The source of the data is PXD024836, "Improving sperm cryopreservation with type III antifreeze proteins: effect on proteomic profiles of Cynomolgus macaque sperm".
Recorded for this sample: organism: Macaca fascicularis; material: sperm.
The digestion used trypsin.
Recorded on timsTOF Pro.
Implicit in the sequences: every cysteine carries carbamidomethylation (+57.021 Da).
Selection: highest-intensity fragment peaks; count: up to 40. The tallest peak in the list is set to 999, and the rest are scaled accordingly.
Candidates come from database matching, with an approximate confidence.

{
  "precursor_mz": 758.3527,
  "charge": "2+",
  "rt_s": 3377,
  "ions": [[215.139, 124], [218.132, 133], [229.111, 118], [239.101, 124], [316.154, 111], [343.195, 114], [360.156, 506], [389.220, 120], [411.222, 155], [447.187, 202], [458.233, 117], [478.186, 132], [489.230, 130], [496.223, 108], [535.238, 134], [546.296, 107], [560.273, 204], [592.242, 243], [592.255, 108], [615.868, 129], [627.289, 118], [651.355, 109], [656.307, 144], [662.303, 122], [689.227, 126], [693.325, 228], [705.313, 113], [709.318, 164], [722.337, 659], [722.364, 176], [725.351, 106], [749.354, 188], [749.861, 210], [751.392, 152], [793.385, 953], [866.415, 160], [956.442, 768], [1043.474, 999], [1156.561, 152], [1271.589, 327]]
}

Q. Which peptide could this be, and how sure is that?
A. {"MIDLSYASDTLMR": 0.99}

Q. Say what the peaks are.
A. 215.139: internal TL, 360.156: b3, 560.273: b5, 627.289: y11-H2O^2, 705.313: y6-NH3, 722.337: y6, 749.354: prec-H2O^2, 749.861: prec-H2O^2+i, 793.385: y7, 956.442: y8, 1043.474: y9, 1156.561: y10, 1271.589: y11